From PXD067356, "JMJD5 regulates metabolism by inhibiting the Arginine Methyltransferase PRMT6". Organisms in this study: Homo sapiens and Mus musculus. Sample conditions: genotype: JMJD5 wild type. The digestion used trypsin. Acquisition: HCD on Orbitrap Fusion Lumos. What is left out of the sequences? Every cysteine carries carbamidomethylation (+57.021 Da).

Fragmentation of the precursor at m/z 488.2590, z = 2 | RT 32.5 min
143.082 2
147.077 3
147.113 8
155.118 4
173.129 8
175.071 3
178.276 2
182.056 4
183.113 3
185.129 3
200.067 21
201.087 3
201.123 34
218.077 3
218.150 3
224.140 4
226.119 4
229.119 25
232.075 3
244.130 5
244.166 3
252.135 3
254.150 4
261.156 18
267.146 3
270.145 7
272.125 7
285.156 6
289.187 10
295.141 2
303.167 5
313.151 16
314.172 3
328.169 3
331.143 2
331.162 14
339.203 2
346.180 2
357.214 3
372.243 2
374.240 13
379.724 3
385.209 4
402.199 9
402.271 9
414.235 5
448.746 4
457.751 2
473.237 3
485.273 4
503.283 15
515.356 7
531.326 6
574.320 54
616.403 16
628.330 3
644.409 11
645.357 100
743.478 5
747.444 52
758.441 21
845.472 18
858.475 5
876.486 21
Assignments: y1 +K = 147.113 | y2 +N = 261.156 | y3 +L = 374.240 | y4 +E = 503.283 | y5 +A = 574.320 | y6 +A = 645.357 | y7 +L = 758.441 | y7 2+ = 379.724 | y8 +S = 845.472 | b2 +[Carbamyl]-SS = 218.077 | b3 +L = 331.162 | b4 +A = 402.199 | b5 +A = 473.237 | y2-NH3 = 244.130 | y3-NH3 = 357.214 | y4-H2O = 485.273 | y6-NH3 = 628.330 | y8-H2O 2+ = 414.235 | b2-H2O = 200.067 | b3-H2O = 313.151 | a3 = 303.167 | int AA = 143.082 | int SL-CO = 173.129 | int SL-H2O = 183.113 | int LA = 185.129 | int AE = 201.087 | int SL = 201.123 | int AAE = 272.125 | int AEL = 314.172 | int LAAE = 385.209
Candidate peptides:
- [Carbamyl]-SSLAAELNK, strong
Chemical formula: C40H70N12O16; Monoisotopic mass: 974.5033 Da; Precursor mass error: +0.2 ppm; Share of listed intensity explained: 63%; Bonds covered: 8 of 8; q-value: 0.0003; Measured neutral mass: 974.503 Da